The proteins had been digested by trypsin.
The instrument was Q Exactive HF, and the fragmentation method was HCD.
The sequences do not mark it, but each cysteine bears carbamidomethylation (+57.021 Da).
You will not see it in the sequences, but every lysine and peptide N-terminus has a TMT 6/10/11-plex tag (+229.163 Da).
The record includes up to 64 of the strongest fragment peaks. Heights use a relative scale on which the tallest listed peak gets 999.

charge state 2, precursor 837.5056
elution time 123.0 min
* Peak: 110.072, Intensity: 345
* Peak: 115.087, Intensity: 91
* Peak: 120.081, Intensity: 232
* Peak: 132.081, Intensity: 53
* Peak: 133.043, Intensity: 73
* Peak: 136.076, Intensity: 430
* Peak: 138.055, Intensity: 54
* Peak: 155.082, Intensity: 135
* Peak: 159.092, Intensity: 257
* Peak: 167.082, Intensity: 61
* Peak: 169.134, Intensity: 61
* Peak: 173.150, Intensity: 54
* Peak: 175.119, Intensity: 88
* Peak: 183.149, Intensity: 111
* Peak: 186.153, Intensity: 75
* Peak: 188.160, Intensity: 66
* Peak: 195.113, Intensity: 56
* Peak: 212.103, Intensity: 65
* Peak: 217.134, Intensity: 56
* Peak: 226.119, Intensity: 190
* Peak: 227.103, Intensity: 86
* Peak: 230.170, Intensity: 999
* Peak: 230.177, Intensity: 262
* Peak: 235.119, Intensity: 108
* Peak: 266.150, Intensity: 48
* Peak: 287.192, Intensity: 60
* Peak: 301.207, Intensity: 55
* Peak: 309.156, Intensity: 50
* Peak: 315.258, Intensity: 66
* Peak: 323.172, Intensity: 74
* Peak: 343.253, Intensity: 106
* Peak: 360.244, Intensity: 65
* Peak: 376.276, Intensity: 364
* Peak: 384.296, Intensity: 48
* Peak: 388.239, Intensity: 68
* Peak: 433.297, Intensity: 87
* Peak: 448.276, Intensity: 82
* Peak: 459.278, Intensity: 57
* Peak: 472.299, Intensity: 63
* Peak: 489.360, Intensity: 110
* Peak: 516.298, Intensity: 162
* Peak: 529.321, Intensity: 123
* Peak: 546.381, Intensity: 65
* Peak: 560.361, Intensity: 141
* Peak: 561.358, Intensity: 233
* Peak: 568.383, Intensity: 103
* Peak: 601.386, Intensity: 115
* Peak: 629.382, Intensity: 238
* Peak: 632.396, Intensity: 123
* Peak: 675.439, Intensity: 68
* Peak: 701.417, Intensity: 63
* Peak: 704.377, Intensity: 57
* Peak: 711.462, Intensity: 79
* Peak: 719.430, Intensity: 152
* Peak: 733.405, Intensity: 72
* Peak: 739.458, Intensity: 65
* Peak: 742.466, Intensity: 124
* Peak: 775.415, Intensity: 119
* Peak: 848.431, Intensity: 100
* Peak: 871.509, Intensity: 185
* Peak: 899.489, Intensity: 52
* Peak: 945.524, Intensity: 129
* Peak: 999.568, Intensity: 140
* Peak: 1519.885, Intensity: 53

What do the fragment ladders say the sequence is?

The precursor's neutral mass is 1672.997 Da, given m/z 837.5056 and charge 2+.

We read the y series from the C-terminus, starting from water plus a proton (19.018):
y1 376.276: +357.258 = K(+229.16)
y2 489.360: +113.084 = L/I
y3 675.439: +186.079 = W
MH+ minus the last y ion: 998.56 = an unresolved gap

b series | from N-terminus | start H+ (1.007):
b1 287.192: +286.185 = G with the terminal +229.16
b2 388.239: +101.047 = T
b3 459.278: +71.039 = A
b4 516.298: +57.020 = G
b5 629.382: +113.084 = L/I
b6 742.466: +113.084 = L/I
b7 871.509: +129.043 = E
b8 999.568: +128.059 = Q
Whole peptide (MH+, less water) minus the last b ion: 656.43 = an unresolved gap

matched_peptide = GTAGLLEQWLK; calculated_mass = 1672.992 Da. The steps do not tell L from I, so the letters chosen there are not shown by the ladders.

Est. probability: 99%
Fragment annotation: imm(W) (159.092); tag ion (230.170); b1 (287.192); a2 (360.244); y1 (376.276); b2 (388.239); b3 (459.278); y2 (489.360); b4 (516.298); a5 (601.386); b5 (629.382); y3 (675.439); b6 (742.466); b7 (871.509); b8 (999.568)